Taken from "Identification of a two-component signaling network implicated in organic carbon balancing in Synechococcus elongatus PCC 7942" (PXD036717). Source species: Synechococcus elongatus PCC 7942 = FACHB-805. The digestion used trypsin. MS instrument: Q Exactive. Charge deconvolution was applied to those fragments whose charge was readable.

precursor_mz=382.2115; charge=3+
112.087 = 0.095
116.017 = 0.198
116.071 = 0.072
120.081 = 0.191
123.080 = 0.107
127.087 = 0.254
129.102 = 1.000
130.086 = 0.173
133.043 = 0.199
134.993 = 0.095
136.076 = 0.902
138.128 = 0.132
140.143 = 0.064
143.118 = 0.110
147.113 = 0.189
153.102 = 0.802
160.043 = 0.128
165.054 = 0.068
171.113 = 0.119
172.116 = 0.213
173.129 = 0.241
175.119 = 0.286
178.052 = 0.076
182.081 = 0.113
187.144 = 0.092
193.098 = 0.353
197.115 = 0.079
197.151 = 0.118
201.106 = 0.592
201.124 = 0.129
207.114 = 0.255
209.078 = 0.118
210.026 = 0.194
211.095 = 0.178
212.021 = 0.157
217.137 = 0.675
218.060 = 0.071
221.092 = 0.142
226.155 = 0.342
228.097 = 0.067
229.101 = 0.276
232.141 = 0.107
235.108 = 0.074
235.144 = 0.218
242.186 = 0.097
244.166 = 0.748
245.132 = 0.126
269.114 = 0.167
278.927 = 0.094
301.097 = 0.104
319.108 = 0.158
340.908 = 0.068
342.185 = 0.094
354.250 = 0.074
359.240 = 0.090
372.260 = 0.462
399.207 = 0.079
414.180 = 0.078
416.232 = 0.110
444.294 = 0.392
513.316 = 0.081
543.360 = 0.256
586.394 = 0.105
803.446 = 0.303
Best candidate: PMLGC[Carbamidomethyl]TIKPK
Chance of being right: 0.99
Could also be: n/a
Mods: carbamidomethylation on C5 | Theoretical neutral mass: 1143.6144 Da | Precursor mass error: -1.5 ppm | Bond coverage: 7 of 9 | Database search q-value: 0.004 | Taxon: Synechococcus elongatus
Ions assigned:
129.102	y_1-H2O
130.086	y_1-NH3
133.043	imm. C(cam)
147.113	y_1
201.106	a_2
226.155	y_2-H2O
229.101	b_2
244.166	y_2
301.097	int GC[Carbamidomethyl]T-H2O
319.108	int GC[Carbamidomethyl]T
342.185	b_3
354.250	y_3-H2O
372.260	y_3
399.207	b_4
586.394	y_5
803.446	y_7